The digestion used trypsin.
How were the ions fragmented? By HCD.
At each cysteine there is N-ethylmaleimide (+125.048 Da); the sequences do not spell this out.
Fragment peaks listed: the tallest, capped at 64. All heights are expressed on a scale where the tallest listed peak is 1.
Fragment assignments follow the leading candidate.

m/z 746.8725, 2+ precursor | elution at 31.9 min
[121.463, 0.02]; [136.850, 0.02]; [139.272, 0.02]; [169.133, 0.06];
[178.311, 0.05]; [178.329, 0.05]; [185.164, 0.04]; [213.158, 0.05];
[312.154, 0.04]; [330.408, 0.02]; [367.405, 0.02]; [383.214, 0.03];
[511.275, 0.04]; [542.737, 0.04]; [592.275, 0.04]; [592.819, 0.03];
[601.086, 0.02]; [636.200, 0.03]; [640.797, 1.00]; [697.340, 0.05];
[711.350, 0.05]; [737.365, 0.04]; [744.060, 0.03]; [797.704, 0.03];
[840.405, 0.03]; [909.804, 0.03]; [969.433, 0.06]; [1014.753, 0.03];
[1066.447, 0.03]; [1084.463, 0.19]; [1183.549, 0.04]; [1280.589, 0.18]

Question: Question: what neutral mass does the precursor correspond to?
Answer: The calculation (m/z − 1.00728) × 2 returns 1491.730 Da.

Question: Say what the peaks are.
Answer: 383.214 is y3; 511.275 is y4; 711.350 is y6; 840.405 is y7; 969.433 is y8; 1084.463 is y9; 542.737 is y9^2; 1183.549 is y10; 592.275 is y10^2; 1280.589 is y11; 640.797 is y11^2; 697.340 is y12^2; 213.158 is b2; 1066.447 is y9-H2O; 185.164 is a2; 312.154 is int(PVD)

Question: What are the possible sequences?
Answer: VLPVDEEAEQHAR (confidence 99%)

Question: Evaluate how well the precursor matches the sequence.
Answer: The m/z should be 746.8732 in theory, so the error is -0.9 ppm.